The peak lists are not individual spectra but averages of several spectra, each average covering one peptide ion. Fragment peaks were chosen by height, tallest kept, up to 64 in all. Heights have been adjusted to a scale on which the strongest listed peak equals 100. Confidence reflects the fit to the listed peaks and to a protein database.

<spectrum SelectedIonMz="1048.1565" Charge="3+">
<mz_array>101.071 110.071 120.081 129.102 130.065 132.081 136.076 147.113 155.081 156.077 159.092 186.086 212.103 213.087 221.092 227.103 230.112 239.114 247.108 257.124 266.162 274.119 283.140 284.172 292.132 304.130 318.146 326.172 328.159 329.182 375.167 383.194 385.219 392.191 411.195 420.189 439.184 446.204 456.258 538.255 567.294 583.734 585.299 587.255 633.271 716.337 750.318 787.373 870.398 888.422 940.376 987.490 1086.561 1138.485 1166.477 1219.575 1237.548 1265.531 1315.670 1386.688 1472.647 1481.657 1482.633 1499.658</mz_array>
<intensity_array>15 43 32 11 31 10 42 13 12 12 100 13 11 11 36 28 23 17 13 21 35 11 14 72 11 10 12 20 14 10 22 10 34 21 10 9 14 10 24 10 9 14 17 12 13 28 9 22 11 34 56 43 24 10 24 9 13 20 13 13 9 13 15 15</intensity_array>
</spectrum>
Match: YGAGAATNPDPEVFSWAATQVVTAMEATHK and a sodium ion in place of a proton (+21.982 Da), position not fixed by the fragments, 99%
Source protein: Xylose isomerase (xylA, P00944) | Residues: 150-179 | Organism: Escherichia coli
Fragment matches: 101.071 = imm(Q), 110.071 = imm(H), 120.081 = imm(F), 129.102 = y1-H2O, 136.076 = imm(Y), 147.113 = y1, 159.092 = imm(W), 186.086 = internal GAG, 212.103 = internal NP, 221.092 = b2, 227.103 = internal PE, 230.112 = internal TQ, 239.114 = internal TH, 257.124 = internal GAGA, 266.162 = y2-H2O, 274.119 = b3-H2O, 284.172 = y2, 292.132 = b3, 304.130 = internal TAM, 326.172 = internal PEV, 329.182 = internal TQV, 385.219 = y3, 392.191 = a5, 420.189 = b5, 456.258 = y4, 567.294 = y5-H2O, 585.299 = y5, 716.337 = y6, 787.373 = y7, 870.398 = y8-H2O, 888.422 = y8, 940.376 = b10, 987.490 = y9, 1086.561 = y10, 1138.485 = a12, 1166.477 = b12, 1237.548 = a13, 1265.531 = b13, 1315.670 = y12, 1386.688 = y13, 1482.633 = b15-NH3, 1499.658 = b15

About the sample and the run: Sampled organism(s): Escherichia coli. MS2 fragmentation method: HCD.